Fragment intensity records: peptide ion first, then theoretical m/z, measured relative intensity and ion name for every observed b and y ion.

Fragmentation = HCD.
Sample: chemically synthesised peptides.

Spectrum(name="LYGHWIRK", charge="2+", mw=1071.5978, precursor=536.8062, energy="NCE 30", peaks=[(147.113,0.14,"y1"),(277.155,0.17,"b2"),(303.214,0.14,"y2"),(334.176,0.04,"b3"),(370.222,0.41,"y5(2+)"),(398.732,0.96,"y6(2+)"),(416.298,0.20,"y3"),(463.753,0.13,"b7(2+)"),(471.235,0.14,"b4"),(480.264,0.95,"y7(2+)"),(602.377,0.64,"y4"),(657.314,0.10,"b5"),(739.436,0.18,"y5"),(796.458,1.00,"y6"),(959.521,0.25,"y7")])

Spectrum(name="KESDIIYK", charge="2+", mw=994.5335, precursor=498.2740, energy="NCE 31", peaks=[(147.113,0.68,"y1"),(258.145,0.09,"b2"),(310.176,1.00,"y2"),(423.260,0.26,"y3"),(460.204,0.21,"b4"),(536.344,0.17,"y4"),(573.288,0.40,"b5"),(651.371,0.05,"y5"),(686.372,0.39,"b6"),(738.403,0.56,"y6"),(849.435,0.23,"b7"),(867.446,0.88,"y7")])

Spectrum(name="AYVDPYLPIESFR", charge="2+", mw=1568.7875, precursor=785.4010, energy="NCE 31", peaks=[(175.119,0.04,"y1"),(235.108,0.68,"b2"),(322.187,0.01,"y2"),(334.176,0.09,"b3"),(374.703,0.03,"y6(2+)"),(409.219,0.05,"y3"),(431.245,0.03,"y7(2+)"),(449.203,0.10,"b4"),(538.262,0.03,"y4"),(546.256,0.02,"b5"),(561.303,0.19,"y9(2+)"),(618.817,0.01,"y10(2+)"),(651.346,0.01,"y5"),(709.319,0.02,"b6"),(748.399,1.00,"y6"),(822.403,0.04,"b7"),(861.483,0.21,"y7"),(1024.546,0.11,"y8"),(1121.599,1.00,"y9"),(1236.626,0.35,"y10"),(1335.694,0.08,"y11")])

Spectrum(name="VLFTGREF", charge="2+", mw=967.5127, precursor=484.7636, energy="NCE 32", peaks=[(213.160,0.19,"b2"),(378.687,0.01,"y6(2+)"),(508.251,0.15,"y4"),(609.299,0.41,"y5"),(756.367,1.00,"y6"),(869.452,0.16,"y7")])